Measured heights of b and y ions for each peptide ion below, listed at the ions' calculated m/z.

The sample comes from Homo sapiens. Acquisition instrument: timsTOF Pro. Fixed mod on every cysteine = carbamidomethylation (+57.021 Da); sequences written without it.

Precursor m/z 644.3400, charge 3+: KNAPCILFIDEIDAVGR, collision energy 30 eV
232.140 76 y2
286.136 100 b5++
314.182 11 b3
331.209 84 y3
342.679 64 b6++
399.221 76 b7++
402.246 73 y4
472.755 97 b8++
517.273 74 y5
571.266 75 b5
624.335 70 y11++
630.357 67 y6
684.350 53 b6
759.400 54 y7
765.387 40 b13++
797.434 39 b7
874.427 61 y8
944.502 74 b8
987.511 45 y9
1057.586 76 b9
1134.579 12 y10
1172.613 65 b10

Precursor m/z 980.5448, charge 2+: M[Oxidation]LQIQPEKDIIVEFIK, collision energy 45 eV
260.197 34 y2
261.127 33 b2
389.185 100 b3
407.265 39 y3
502.269 95 b4
536.308 52 y4
630.328 28 b5
635.376 28 y5
748.460 31 y6
861.544 16 y7
984.518 16 b8
1233.709 14 y10
1330.762 24 y11
1458.820 17 y12
1571.904 25 y13

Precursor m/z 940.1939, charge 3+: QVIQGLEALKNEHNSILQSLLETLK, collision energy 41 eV
228.134 19 b2
260.197 25 y2
341.218 100 b3
361.245 11 y3
469.277 24 b4
490.287 25 y4
522.819 31 y9++
526.298 19 b5
603.371 34 y5
639.382 15 b6
679.898 25 y12++
716.455 24 y6
748.428 50 y13++
768.425 33 b7
787.918 39 b14++
803.487 19 y7
839.462 5 b8
869.970 11 y15++
887.976 18 b16++
931.546 31 y8
934.018 15 y16++
944.518 34 b17++
990.560 49 y17++
1008.547 5 b18++
1026.078 11 y18++
1044.630 23 y9
1090.600 31 y19++
1157.714 20 y10
1165.147 25 b21++
1175.652 32 y21++
1239.682 24 y22++
1244.746 27 y11
1296.224 22 y23++
1345.758 35 y24++

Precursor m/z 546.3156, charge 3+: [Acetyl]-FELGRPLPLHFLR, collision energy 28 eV
286.669 54 y4++
288.203 92 y2
319.129 22 b2
391.737 80 y6++
435.271 48 y3
448.279 78 y7++
476.766 62 b8++
496.806 49 y8++
572.330 100 y4
574.856 23 y9++
603.367 77 y10++
659.909 43 y11++
685.414 29 y5
782.467 84 y6
855.472 62 b7
895.551 8 y7
992.604 21 y8

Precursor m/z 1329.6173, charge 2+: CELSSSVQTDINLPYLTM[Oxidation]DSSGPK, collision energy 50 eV
301.187 26 y3
403.165 50 b3
475.251 64 y5
490.197 100 b4
590.278 38 y6
664.261 67 b6
737.313 40 y7
763.329 48 b7
838.361 85 y8
891.388 95 b8
951.445 55 y9
992.435 39 b9
1107.462 46 b10
1211.561 14 y11
1220.546 62 b11
1324.645 40 y12
1334.589 14 b12
1447.673 80 b13

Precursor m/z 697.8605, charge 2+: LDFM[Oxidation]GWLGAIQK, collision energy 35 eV
229.118 35 b2
376.187 76 b3
388.255 100 y3
459.293 67 y4
516.314 58 y5
629.398 69 y6
766.323 45 b6
815.477 34 y7
872.499 70 y8
1007.466 47 b9
1019.534 25 y9
1120.550 83 b10
1248.608 46 b11

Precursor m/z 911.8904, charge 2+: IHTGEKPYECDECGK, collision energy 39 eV
204.134 66 y2
251.150 66 b2
352.198 60 b3
364.165 100 y3
493.208 44 y4
538.262 60 b5
608.234 65 y5
666.357 55 b6
763.410 14 b7
768.265 84 y6
926.473 12 b8
1055.516 50 b9
1157.424 80 y9
1285.519 61 y10

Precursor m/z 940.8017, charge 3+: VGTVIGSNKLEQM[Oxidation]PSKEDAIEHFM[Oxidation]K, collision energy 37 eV
357.213 81 b4
441.217 34 y3
470.297 62 b5
578.276 61 y4
632.306 45 y10++
707.318 38 y5
724.348 56 y12++
735.885 94 b14++
891.439 98 y7
926.416 100 y15++
965.483 40 b18++
1006.466 31 y8
1047.006 58 y17++
1098.615 54 b11
1122.065 81 b21++
1135.509 66 y9
1147.543 56 y19++
1176.054 69 y20++
1190.594 60 b22++
1232.596 12 y21++

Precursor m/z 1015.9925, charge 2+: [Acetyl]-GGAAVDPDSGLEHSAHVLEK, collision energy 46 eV
228.098 44 b3
299.135 100 b4
389.239 54 y3
398.203 15 b5
513.230 61 b6
625.367 16 y5
725.310 33 b8
783.436 37 y7
812.342 25 b9
869.364 14 b10
920.495 52 y8
982.448 26 b11
1306.675 35 y12
1406.618 7 b15
1421.702 27 y13
1518.755 16 y14
1633.782 26 y15
1642.746 32 b17

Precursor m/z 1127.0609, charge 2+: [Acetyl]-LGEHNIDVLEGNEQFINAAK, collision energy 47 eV
403.230 100 y4
479.225 40 b4
516.314 66 y5
593.268 59 b5
663.382 54 y6
706.352 70 b6
791.441 48 y7
821.379 20 b7
920.447 54 b8
920.484 37 y8
1033.531 40 b9
1034.526 36 y9
1091.548 9 y10
1162.574 57 b10
1220.591 22 y11
1333.638 15 b12
1333.675 23 y12
1547.770 19 y14

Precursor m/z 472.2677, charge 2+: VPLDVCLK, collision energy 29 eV
260.197 36 y2
420.228 16 y3
425.239 30 b4
519.296 30 y4
634.323 100 y5
684.339 10 b6
747.407 57 y6
844.460 51 y7

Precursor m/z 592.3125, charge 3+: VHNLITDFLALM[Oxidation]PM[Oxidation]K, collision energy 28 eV
237.135 78 b2
294.148 38 y2
326.164 79 y5++
339.700 46 b6++
351.178 54 b3
391.201 65 y3
397.214 100 b7++
464.262 57 b4
527.290 75 b9++
538.236 66 y4
562.809 44 b10++
577.346 60 b5
619.351 39 b11++
651.320 48 y5
722.358 54 y6
793.420 67 b7
835.442 57 y7
940.489 17 b8
982.510 35 y8
1053.573 24 b9
1124.610 76 b10

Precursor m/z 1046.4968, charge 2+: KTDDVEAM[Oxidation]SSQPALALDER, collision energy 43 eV
230.150 36 b2
304.162 100 y2
345.177 64 b3
419.188 82 y3
460.204 39 b4
532.273 44 y4
559.272 33 b5
603.310 32 y5
688.315 59 b6
716.394 96 y6
759.352 64 b7
787.431 57 y7
884.484 44 y8
906.387 31 b8
993.419 46 b9
1012.542 56 y9
1080.451 40 b10
1099.574 34 y10
1186.606 34 y11
1208.510 7 b11
1333.642 8 y12
1404.679 43 y13
1489.684 20 b14
1533.721 25 y14

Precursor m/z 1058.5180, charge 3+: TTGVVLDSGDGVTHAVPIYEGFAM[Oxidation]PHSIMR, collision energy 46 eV
260.124 28 b3
359.193 100 b4
444.215 53 y7++
458.261 32 b5
506.276 35 y4
553.268 49 y9++
571.345 8 b6
581.778 50 y10++
643.334 44 y5
646.300 56 y11++
686.372 25 b7
705.847 35 b15++
727.831 51 y12++
740.387 43 y6
755.381 47 b16++
773.404 14 b8
832.900 47 y14++
860.449 35 b18++
887.423 7 y7
945.452 14 b10
958.460 13 y8
1037.006 41 y18++
1101.542 29 b12
1115.051 32 y20++
1162.550 23 y10
1201.075 39 y22++
1217.583 22 b24++
1244.591 28 y23++
1291.592 6 y11
1302.104 40 y24++
1358.646 41 y25++
1408.181 17 y26++
1454.656 6 y12
1486.226 49 y28++
1509.754 37 b16
1664.792 7 y14